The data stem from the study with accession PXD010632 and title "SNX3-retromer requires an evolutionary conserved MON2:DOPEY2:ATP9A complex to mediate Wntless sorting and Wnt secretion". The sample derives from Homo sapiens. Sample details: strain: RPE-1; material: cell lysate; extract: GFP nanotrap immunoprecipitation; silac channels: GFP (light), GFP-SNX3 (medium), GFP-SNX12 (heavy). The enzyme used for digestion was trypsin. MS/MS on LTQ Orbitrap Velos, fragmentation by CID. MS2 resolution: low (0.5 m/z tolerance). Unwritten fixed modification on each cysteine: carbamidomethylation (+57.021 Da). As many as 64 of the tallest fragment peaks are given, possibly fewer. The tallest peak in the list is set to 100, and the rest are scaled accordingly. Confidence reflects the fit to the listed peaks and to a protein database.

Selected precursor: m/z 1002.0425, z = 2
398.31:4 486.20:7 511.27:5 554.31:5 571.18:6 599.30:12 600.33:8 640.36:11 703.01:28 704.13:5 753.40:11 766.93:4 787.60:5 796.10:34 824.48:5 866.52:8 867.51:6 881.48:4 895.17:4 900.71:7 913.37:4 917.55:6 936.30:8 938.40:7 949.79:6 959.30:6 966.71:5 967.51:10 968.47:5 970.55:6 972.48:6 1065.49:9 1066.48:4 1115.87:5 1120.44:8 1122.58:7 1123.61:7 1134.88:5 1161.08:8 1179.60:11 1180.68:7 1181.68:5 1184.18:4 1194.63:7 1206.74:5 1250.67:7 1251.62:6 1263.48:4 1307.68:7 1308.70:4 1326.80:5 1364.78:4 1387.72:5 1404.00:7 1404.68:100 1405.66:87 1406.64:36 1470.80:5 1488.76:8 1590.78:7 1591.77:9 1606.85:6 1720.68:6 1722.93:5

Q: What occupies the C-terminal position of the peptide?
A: K, that is, lysine.

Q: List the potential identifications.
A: VAIEWPGANAQLLEIDQK[Label:13C(6)15N(2)]
Confidence in the match: 0.99

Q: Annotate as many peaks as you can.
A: {"y13": 1404.68, "y13 isotope": 1405.66, "y14^2": 796.10, "y13^2": 703.01, "b5": 599.30, "y5": 640.36, "b7 or y6": 753.40, "y10": 1179.60, "y9": 1065.49, "b11-NH3": 1120.44, "y7": 866.52, "y14": 1590.78, "y10 isotope": 1180.68, "y12": 1307.68, "b9": 938.40, "y7 isotope": 867.51, "y13-NH3": 1387.72, "y4": 511.27, "b8": 824.48, "y12 isotope": 1308.70, "y9 isotope": 1066.48, "y3": 398.31}

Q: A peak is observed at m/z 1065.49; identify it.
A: The annotation at m/z 1065.49 is y9, which stands for the last 9 residues (AQLLEIDQK), charge 1+.

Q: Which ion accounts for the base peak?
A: You are looking at y13 at m/z 1404.68, which corresponds to the last 13 residues (PGANAQLLEIDQK), charge 1+.

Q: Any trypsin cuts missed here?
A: None were missed.

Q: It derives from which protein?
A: Engulfment and cell motility protein 2 (ELMO2, Q96JJ3), residues 10 to 27.